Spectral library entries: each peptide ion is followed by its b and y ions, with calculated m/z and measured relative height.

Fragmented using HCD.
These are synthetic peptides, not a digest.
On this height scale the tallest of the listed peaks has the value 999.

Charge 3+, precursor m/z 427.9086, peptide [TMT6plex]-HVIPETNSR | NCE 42
175.119; 140 y_1+ / 184.118; 50 b_1++
262.151; 30 y_2+ / 367.229; 999 b_1+
376.194; 30 y_3+ / 466.298; 390 b_2+
477.242; 200 y_4+ / 579.382; 30 b_3+
606.284; 180 y_5+ / 703.337; 240 y_6+

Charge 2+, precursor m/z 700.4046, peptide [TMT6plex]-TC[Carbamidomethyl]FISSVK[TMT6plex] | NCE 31
331.218; 509 b_1+ / 376.276; 809 y_1+
475.344; 230 y_2+ / 491.249; 370 b_2+
562.376; 310 y_3+ / 638.317; 549 b_3+
649.408; 999 y_4+ / 751.401; 679 b_4+
762.492; 509 y_5+ / 838.433; 250 b_5+
909.561; 310 y_6+ / 925.465; 230 b_6+
1024.533; 360 b_7+ / 1069.591; 519 y_7+

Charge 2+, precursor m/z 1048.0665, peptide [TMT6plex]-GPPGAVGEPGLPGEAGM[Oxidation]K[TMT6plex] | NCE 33
287.192; 140 b_1+ / 376.276; 90 y_1+
384.244; 80 b_2+ / 523.311; 10 y_2+
538.319; 40 b_4+ / 580.333; 50 y_3+
609.356; 140 b_5+ / 651.370; 50 y_4+
708.424; 160 b_6+ / 765.446; 50 b_7+
894.488; 380 b_8+ / 904.974; 140 y_17++
934.487; 170 y_7+ / 1047.571; 60 y_8+
1048.562; 999 b_10+ / 1161.646; 160 b_11+
1201.645; 100 y_10+ / 1387.709; 30 y_12+
1444.763; 20 b_14+ / 1515.800; 10 b_15+

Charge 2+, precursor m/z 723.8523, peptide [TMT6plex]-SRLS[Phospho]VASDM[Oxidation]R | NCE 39
175.119; 559 y_1+ / 317.202; 100 b_1+
322.154; 999 y_2+ / 473.303; 400 b_2+
586.387; 110 b_3+ / 595.250; 30 y_5+
694.319; 60 y_6+ / 1125.550; 90 b_8+

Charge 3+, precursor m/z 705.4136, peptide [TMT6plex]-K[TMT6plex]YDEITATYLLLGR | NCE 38
175.119; 200 y_1+ / 232.140; 70 y_2+
294.218; 80 b_1++ / 345.224; 90 y_3+
375.749; 50 b_2++ / 433.263; 999 b_3++
458.309; 110 y_4+ / 497.784; 589 b_4++
554.326; 200 b_5++ / 571.393; 110 y_5+
587.428; 20 b_1+ / 604.850; 190 b_6++
640.369; 180 b_7++ / 690.892; 260 b_8++
734.456; 100 y_6+ / 764.406; 30 y_13++
772.424; 100 b_9++ / 828.966; 70 b_10++
835.504; 120 y_7+ / 865.518; 30 b_3+
906.541; 120 y_8+ / 970.561; 30 b_13++
994.561; 40 b_4+ / 1007.588; 160 y_9+
1107.645; 20 b_5+ / 1120.672; 60 y_10+
1249.715; 110 y_11+ / 1364.742; 20 y_12+
1527.805; 20 y_13+

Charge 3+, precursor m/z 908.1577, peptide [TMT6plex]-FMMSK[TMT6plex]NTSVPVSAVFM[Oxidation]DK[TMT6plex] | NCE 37
376.276; 909 y_1+ / 377.239; 170 b_1+
491.303; 230 y_2+ / 508.279; 90 b_2+
542.308; 60 b_5++ / 599.330; 110 b_6++
638.338; 70 y_3+ / 639.320; 80 b_3+
649.854; 260 b_7++ / 669.370; 110 y_10++
693.370; 999 b_8++ / 742.904; 679 b_9++
785.406; 80 y_4+ / 791.430; 70 b_10++
840.965; 150 b_11++ / 884.475; 180 y_5+
919.999; 80 b_13++ / 955.512; 30 y_6+
969.533; 70 b_14++ / 1042.544; 40 y_7+
1083.609; 30 b_5+ / 1141.612; 50 y_8+
1197.652; 20 b_6+ / 1238.665; 70 y_9+
1298.700; 20 b_7+ / 1385.732; 60 b_8+
1484.801; 40 b_9+

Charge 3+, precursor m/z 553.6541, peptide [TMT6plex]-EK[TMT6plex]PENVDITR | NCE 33
175.119; 270 y_1+ / 276.167; 20 y_2+
358.739; 250 b_2++ / 359.213; 50 b_1+
389.251; 529 y_3+ / 407.265; 10 b_3++
471.787; 120 b_4++ / 504.278; 30 y_4+
528.808; 160 b_5++ / 578.342; 80 b_6++
603.346; 20 y_5+ / 635.856; 999 b_7++
650.875; 100 y_9++ / 692.398; 110 b_8++
717.389; 40 y_6+ / 742.922; 100 b_9++
943.484; 80 y_8+

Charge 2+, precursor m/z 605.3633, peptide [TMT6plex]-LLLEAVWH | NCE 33
156.077; 999 y_1+ / 342.156; 420 y_2+
343.254; 60 b_1+ / 441.224; 30 y_3+
456.338; 70 b_2+ / 512.262; 20 y_4+
569.422; 80 b_3+ / 698.465; 210 b_4+
769.502; 549 b_5+ / 868.570; 699 b_6+
1054.650; 150 b_7+

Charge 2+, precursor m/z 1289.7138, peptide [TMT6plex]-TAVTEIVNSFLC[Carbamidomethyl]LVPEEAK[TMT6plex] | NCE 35
331.218; 100 b_1+ / 376.276; 350 y_1+
402.255; 220 b_2+ / 447.313; 290 y_2+
501.323; 230 b_3+ / 576.355; 100 y_3+
602.371; 90 b_4+ / 731.414; 529 b_5+
802.451; 999 y_5+ / 844.498; 350 b_6+
901.519; 120 y_6+ / 943.566; 190 b_7+
1014.603; 40 y_7+ / 1057.609; 90 b_8+
1144.641; 70 b_9+ / 1174.634; 70 y_8+
1287.718; 40 y_9+ / 1404.794; 40 b_11+
1434.786; 30 y_10+ / 1521.818; 50 y_11+
1564.824; 40 b_12+ / 1677.908; 50 b_13+
1776.977; 40 b_14+

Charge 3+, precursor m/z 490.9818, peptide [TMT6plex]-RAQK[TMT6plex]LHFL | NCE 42
132.102; 242 y_1+ / 193.639; 121 b_1++
279.170; 605 y_2+ / 386.271; 333 b_1+
416.229; 454 y_3+ / 457.308; 424 b_2+
471.816; 968 b_4++ / 528.358; 999 b_5++
585.367; 424 b_3+ / 596.888; 514 b_6++
1055.709; 121 b_5+

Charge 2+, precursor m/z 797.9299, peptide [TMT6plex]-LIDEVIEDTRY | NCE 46
182.081; 30 y_1+ / 338.182; 90 y_2+
343.254; 629 b_1+ / 439.230; 999 y_3+
456.338; 200 b_2+ / 554.257; 60 y_4+
571.365; 799 b_3+ / 683.299; 10 y_5+
700.408; 739 b_4+ / 796.384; 20 y_6+
799.476; 240 b_5+ / 895.452; 30 y_7+
912.560; 40 b_6+ / 1024.495; 50 y_8+
1041.603; 10 b_7+ / 1139.521; 10 y_9+
1156.630; 10 b_8+ / 1252.606; 20 y_10+

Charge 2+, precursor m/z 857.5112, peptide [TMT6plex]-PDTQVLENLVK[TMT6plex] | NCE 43
376.276; 869 y_1+ / 442.250; 999 b_2+
475.344; 290 y_2+ / 543.298; 250 b_3+
588.428; 120 y_3+ / 671.356; 599 b_4+
702.471; 130 y_4+ / 770.425; 410 b_5+
831.514; 70 y_5+ / 883.509; 160 b_6+
944.598; 80 y_6+ / 1012.551; 140 b_7+
1043.666; 30 y_7+ / 1126.594; 160 b_8+
1239.678; 40 b_9+ / 1272.772; 20 y_9+
1338.747; 10 b_10+

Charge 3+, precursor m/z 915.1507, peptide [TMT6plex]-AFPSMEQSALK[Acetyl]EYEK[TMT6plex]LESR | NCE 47
175.119; 190 y_1+ / 262.151; 350 y_2+
301.207; 999 b_1+ / 391.194; 40 y_3+
431.271; 20 y_5++ / 448.276; 609 b_2+
504.278; 50 y_4+ / 545.328; 30 b_3+
577.324; 20 y_7++ / 632.361; 300 b_4+
763.401; 140 b_5+ / 861.536; 40 y_5+
892.444; 110 b_6+ / 990.578; 10 y_6+
1020.502; 20 b_7+ / 1107.534; 30 b_8+
1153.641; 40 y_7+ / 1178.571; 20 b_9+
1282.684; 20 y_8+